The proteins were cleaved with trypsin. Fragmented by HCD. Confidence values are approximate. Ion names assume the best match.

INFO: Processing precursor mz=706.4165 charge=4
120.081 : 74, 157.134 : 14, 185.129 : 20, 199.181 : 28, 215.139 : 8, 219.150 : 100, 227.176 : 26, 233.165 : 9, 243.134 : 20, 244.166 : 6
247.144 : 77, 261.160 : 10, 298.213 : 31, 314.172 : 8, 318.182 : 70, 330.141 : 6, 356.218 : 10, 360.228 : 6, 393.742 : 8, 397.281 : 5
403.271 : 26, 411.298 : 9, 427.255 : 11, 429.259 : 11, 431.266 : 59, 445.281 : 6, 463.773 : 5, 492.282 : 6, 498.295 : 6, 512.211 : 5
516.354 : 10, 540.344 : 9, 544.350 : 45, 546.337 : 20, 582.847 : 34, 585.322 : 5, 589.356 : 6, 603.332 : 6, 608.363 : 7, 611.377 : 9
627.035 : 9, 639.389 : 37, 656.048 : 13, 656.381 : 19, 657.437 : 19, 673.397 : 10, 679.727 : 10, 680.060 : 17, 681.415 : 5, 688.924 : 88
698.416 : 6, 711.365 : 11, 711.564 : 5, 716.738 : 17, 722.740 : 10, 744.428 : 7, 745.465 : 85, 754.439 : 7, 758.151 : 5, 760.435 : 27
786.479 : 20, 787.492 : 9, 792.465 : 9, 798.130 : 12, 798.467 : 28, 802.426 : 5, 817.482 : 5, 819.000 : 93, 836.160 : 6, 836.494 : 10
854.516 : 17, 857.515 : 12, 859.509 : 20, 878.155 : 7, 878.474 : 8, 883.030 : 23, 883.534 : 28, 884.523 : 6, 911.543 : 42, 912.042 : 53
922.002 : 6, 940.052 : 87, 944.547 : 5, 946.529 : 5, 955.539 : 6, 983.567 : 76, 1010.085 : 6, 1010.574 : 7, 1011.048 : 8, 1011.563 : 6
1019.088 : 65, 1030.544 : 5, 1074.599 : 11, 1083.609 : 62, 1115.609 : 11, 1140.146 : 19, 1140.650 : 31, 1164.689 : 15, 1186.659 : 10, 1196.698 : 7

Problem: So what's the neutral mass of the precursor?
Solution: 2821.637 Da. Working: subtract the proton mass 1.00728 from the m/z, then multiply by 4.

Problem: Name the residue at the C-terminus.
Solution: Lysine, written K.

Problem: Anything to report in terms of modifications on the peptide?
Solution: No, none.

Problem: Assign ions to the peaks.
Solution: 120.081 imm. F | 157.134 internal AI-CO | 185.129 internal AI | 199.181 internal II-CO | 215.139 internal IE-CO | 219.150 a2 | 227.176 internal II | 233.165 internal FL-CO | 243.134 internal IE | 247.144 b2 | 261.160 internal FL | 298.213 internal AII | 314.172 internal IEA | 318.182 b3 | 356.218 internal IIE | 360.228 internal FLV | 397.281 internal VAII | 403.271 a4 | 411.298 internal AIII | 427.255 internal IIEA | 431.266 b4 | 516.354 a5 | 544.350 b5 | 546.337 y14^3+ | 582.847 y10^2+ | 627.035 y18^3+ | 639.389 y11^2+ | 656.048 y19^3+ | 656.381 y19^3+ 13C | 657.437 b6 | 679.727 y20^3+ | 680.060 y20^3+ 13C | 688.924 y12^2+ | 722.740 y21^3+ | 745.465 y13^2+ | 760.435 y22^3+ | 786.479 b7 | 798.130 y23^3+ | 798.467 y23^3+ 13C | 819.000 y14^2+ | 854.516 y15^2+ | 857.515 b8 | 859.509 y25^3+ | 883.030 y16^2+ | 883.534 y16^2+ 13C | 911.543 y17^2+ | 912.042 y17^2+ 13C | 940.052 y18^2+ | 944.547 b9 | 983.567 y19^2+ | 1010.085 y20-H2O^2+ | 1010.574 y20-NH3^2+ | 1019.088 y20^2+ | 1074.599 y21-H2O^2+ | 1083.609 y21^2+ | 1115.609 b12 | 1140.146 y22^2+ | 1140.650 y22^2+ 13C | 1164.689 y10 | 1186.659 b13 | 1196.698 y23^2+

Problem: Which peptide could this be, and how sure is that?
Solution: FVAIIIEASGGGAFLVLPLHKTGRIDK (prob. 99%)

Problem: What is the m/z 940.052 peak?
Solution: Peak m/z 940.052 -> y18^2+: the last 18 residues (GGGAFLVLPLHKTGRIDK), charge 2+.

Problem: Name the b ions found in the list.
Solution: b2, b3, b4, b5, b6, b7, b8, b9, b12 and b13.

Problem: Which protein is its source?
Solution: Coronin-1C (CORO1C, Q9ULV4), residues 45 to 71.

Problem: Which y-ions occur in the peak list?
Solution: y10, y11, y12, y13, y14, y15, y16, y17, y18, y19, y20, y21, y22, y23 and y25.